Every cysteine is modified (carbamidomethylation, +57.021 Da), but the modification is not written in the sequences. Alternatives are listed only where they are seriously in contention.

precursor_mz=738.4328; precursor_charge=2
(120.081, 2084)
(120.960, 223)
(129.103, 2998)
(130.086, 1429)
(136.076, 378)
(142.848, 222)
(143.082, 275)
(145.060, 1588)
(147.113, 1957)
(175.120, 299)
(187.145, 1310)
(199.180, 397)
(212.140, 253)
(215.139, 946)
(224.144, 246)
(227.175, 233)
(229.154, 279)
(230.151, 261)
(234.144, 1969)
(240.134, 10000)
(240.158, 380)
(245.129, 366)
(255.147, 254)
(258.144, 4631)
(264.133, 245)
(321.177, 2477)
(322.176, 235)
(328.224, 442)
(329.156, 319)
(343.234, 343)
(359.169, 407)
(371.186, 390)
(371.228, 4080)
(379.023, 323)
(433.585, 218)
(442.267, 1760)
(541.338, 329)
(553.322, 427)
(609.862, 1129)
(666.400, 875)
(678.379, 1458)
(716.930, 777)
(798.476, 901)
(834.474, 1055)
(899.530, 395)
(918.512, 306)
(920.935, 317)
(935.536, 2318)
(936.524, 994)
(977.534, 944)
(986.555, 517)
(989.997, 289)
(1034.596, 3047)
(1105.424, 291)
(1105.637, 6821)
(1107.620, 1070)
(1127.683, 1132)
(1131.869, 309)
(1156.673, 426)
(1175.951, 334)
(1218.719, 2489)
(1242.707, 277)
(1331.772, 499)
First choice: [Carbamyl]-TILAVTRPFISSK [about even, 50%] or [Carbamyl]-TLLAVTRPFISSK [about even, 50%]
Mass alone cannot separate the I and L versions.
Observed mass: 1474.851 Da
Peak labels, assuming the first: 120.081 = F immonium, 129.103 = y1-H2O, 130.086 = y1-NH3, 145.060 = b1, 147.113 = y1, 199.180 = internal-IL-CO, 227.175 = internal-IL, 230.151 = a2, 234.144 = y2, 240.134 = b2-H2O, 245.129 = internal-PF, 258.144 = b2, 321.177 = y3, 343.234 = a3, 371.228 = b3, 442.267 = b4, 541.338 = b5, 553.322 = y10++, 609.862 = y11++, 666.400 = y12++, 678.379 = y6, 798.476 = b7, 834.474 = y7, 918.512 = y8-NH3, 935.536 = y8, 1034.596 = y9, 1105.637 = y10, 1218.719 = y11, 1242.707 = b11

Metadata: The material is from Homo sapiens. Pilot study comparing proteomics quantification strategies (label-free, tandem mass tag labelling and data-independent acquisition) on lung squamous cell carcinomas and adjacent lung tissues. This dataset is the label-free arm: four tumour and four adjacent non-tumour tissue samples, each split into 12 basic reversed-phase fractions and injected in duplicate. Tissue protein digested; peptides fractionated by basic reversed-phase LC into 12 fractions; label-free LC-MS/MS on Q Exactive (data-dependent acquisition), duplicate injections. The sample: material: lung tissue; clinical group: lung squamous cell carcinoma tumor; method: label-free LC-MS/MS, Q Exactive, basic reversed-phase fractionation; fraction: bRPLC fraction 11. Digest: trypsin. Fragmentation mode: HCD.